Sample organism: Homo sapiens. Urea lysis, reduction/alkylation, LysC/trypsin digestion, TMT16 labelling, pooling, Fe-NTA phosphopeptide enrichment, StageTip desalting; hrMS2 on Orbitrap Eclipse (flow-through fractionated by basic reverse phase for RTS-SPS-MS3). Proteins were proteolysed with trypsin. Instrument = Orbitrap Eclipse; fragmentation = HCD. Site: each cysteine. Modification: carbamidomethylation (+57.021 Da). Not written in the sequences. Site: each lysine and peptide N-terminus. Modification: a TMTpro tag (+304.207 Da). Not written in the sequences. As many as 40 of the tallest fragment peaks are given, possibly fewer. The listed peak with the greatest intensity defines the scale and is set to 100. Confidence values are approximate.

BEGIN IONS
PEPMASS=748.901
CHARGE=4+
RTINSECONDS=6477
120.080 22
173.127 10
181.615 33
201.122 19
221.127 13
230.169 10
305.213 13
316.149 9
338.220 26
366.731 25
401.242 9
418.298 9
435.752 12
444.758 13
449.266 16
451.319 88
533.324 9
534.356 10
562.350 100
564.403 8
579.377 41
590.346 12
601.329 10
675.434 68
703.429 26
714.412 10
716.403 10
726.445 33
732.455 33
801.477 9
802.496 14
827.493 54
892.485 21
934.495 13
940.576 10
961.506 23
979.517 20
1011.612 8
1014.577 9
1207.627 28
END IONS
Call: GSLLGCSIDITSAADSEAITFQK, 0.99
Elemental formula: C117[13C]14H216N28[15N]4O44S; Theoretical neutral mass: 2991.5720 Da; Matched intensity: 69%; Bonds covered: 13 of 22; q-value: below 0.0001; From protein: Calpain-2 catalytic subunit (CAPN2, P17655); Protein positions: 235-257; Species: Homo sapiens; Neutral mass: 2991.575 Da; Stretches of unproven order: G1-S2, I8-D9, I10-E17
Assignments:
m/z 562.35: b3
m/z 451.32: y1
m/z 675.43: b4
m/z 827.49: y4
m/z 579.38: y2
m/z 726.45: y3
m/z 732.46: b5
m/z 1207.63: b9
m/z 961.51: b7-H2O
m/z 120.08: immonium F
m/z 892.49: b6
m/z 979.52: b7
m/z 201.12: SL internal
m/z 449.27: b2
m/z 305.21: whole tag
m/z 940.58: y5
m/z 173.13: SL-CO internal
m/z 534.36: a3
m/z 316.15: SID internal
m/z 1011.61: y6